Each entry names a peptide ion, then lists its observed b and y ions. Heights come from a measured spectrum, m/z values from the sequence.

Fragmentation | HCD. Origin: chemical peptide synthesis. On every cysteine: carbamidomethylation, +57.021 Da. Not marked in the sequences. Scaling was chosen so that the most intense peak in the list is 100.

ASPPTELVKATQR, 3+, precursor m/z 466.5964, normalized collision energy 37
159.076 25 b2
175.119 33 y1
302.182 12 y5^2
303.178 8 y2
351.716 3 y6^2
404.225 24 y3
408.259 6 y7^2
472.780 12 y8^2
475.262 80 y4
523.304 30 y9^2
571.830 100 y10^2
603.357 76 y5
620.356 51 y11^2
702.426 41 y6
815.510 30 y7
944.552 23 y8
1045.600 26 y9
1142.653 16 y10

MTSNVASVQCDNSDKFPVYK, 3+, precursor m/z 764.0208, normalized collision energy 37
147.113 41 y1
310.176 97 y2
320.127 15 b3
409.245 8 y3
434.170 5 b4
506.297 100 y4
533.239 8 b5
653.366 27 y5
686.814 6 y11^2
750.843 4 y12^2
781.461 16 y6
800.377 3 y13^2
843.893 5 y14^2
879.412 5 y15^2
896.488 5 y7
983.520 7 y8
1097.563 7 y9
1212.589 8 y10
1372.620 13 y11
1500.679 5 y12

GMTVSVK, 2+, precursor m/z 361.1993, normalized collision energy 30
147.113 42 y1
189.069 17 b2
216.644 1 y4^2
246.181 21 y2
267.168 3 y5^2
290.117 4 b3
332.689 1 y6^2
333.213 70 y3
389.185 2 b4
432.282 26 y4
533.329 100 y5
664.370 1 y6

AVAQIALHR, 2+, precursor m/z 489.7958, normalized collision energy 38
171.113 64 b2
175.119 71 y1
242.150 14 b3
248.653 3 y4^2
305.195 2 y5^2
312.178 19 y2
369.224 2 y6^2
370.208 6 b4
404.743 5 y7^2
425.262 20 y3
454.277 3 y8^2
483.293 2 b5
496.299 87 y4
609.383 85 y5
737.442 37 y6
808.479 100 y7
907.547 2 y8

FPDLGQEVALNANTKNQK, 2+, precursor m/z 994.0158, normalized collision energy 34
147.113 6 y1
245.128 19 b2
275.171 10 y2
360.155 100 b3
389.214 54 y3
473.239 24 b4
517.309 30 y4
530.261 14 b5
618.357 29 y5
658.320 21 b6
732.400 30 y6
757.900 7 y14^2
787.362 27 b7
803.437 31 y7
814.442 11 y15^2
856.934 5 b16^2
871.955 2 y16^2
886.430 21 b8
917.480 53 y8
920.482 26 y17^2
920.963 16 b17^2
957.468 17 b9
1030.564 41 y9
1070.552 7 b10
1101.601 74 y10
1184.595 7 b11
1200.670 39 y11
1255.632 5 b12
1329.712 32 y12
1369.675 4 b13
1457.771 8 y13
1514.792 31 y14
1627.876 6 y15
1742.903 9 y16

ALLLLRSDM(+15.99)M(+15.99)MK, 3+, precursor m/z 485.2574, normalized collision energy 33
147.113 21 y1
185.128 50 b2
278.153 11 y2
298.213 10 b3
425.189 4 y3
465.696 2 y7^2
515.292 10 b9^2
522.238 27 y8^2
572.224 5 y4
578.780 56 y9^2
635.322 100 y10^2
691.864 8 y11^2
774.283 2 y6